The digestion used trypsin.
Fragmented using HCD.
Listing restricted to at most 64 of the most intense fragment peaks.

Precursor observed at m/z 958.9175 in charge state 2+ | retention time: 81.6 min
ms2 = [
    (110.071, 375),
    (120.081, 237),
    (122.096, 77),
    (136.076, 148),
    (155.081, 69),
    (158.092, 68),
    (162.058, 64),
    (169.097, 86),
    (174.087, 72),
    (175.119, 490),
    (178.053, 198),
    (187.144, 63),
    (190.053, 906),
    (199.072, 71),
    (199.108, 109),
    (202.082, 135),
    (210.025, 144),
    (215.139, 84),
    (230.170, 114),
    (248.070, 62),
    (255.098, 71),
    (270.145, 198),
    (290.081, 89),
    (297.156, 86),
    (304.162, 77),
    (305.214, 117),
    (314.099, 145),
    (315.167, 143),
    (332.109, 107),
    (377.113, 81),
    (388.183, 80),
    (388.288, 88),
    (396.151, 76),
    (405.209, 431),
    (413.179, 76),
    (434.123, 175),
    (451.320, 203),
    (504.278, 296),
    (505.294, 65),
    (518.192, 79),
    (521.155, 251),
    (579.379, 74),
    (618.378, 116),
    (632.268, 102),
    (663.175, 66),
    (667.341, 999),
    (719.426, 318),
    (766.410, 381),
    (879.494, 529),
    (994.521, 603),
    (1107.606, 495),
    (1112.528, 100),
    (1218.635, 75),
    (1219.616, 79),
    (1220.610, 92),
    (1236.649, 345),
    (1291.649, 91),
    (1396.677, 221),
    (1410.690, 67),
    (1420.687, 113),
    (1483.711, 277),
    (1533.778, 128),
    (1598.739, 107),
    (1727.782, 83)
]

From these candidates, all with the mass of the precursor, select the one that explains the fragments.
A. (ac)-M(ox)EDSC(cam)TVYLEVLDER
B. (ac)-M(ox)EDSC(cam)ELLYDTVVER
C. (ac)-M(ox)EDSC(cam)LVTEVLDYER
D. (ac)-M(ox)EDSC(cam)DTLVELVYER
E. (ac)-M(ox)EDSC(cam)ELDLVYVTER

E, which is (ac)-M(ox)EDSC(cam)ELDLVYVTER. Match counts for b and y ions: 10 for A, 12 for B, 10 for C, 10 for D and 17 for E.

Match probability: 0.99
Interpreted peaks:
- 667.34: y5
- 190.05: b1
- 994.52: y8
- 879.49: y7
- 1107.61: y9
- 175.12: y1
- 405.21: y3
- 766.41: y6
- 1236.65: y10
- 504.28: y4
- 1483.71: y12
- 521.16: b4
- 1396.68: y11
- 434.12: b3
- 136.08: imm(Y)
- 314.10: int EDS-H2O
- 332.11: int EDS
- 1598.74: y13
- 1220.61: y10-NH3 isotope
- 290.08: int C(cam)E
- 1727.78: y14
- 377.11: int SC(cam)E
- 388.18: y3-NH3
- 1219.62: y10-NH3
- 518.19: int C(cam)ELD
- 304.16: y2
- 1218.64: y10-H2O
- 255.10: b2-CH4SO
- 158.09: y1-NH3
- 663.18: b5-H2O
- 162.06: a1
- 248.07: int SC(cam)